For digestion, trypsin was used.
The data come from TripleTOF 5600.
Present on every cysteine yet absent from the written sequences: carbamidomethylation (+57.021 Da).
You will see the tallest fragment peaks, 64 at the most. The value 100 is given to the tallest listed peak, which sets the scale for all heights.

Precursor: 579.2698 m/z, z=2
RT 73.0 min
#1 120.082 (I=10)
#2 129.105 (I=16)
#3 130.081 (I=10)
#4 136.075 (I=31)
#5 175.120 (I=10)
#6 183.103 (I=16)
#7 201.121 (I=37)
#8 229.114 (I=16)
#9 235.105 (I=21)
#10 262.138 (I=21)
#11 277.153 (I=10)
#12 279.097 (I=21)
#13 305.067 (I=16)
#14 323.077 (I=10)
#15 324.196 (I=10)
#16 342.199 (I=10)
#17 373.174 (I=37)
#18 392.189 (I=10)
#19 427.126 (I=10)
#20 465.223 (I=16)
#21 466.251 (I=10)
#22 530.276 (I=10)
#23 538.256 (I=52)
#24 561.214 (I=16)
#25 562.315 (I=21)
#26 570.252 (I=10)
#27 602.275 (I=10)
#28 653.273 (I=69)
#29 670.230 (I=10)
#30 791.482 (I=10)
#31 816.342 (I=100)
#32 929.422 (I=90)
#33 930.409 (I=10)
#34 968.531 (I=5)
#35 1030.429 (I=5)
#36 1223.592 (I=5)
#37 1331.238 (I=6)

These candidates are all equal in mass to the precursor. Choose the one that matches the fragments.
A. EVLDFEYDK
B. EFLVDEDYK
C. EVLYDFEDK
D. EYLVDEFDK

Candidate C.

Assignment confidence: almost certain
Peak assignments:
262.138 → y2
538.256 → y4
653.273 → y5
816.342 → y6
929.422 → y7
465.223 → y7++
229.114 → b2
342.199 → b3
373.174 → y3-H2O
324.196 → b3-H2O
602.275 → b5-H2O
201.121 → a2
277.153 → internal-LY
279.097 → internal-YD
120.082 → immonium F
136.075 → immonium Y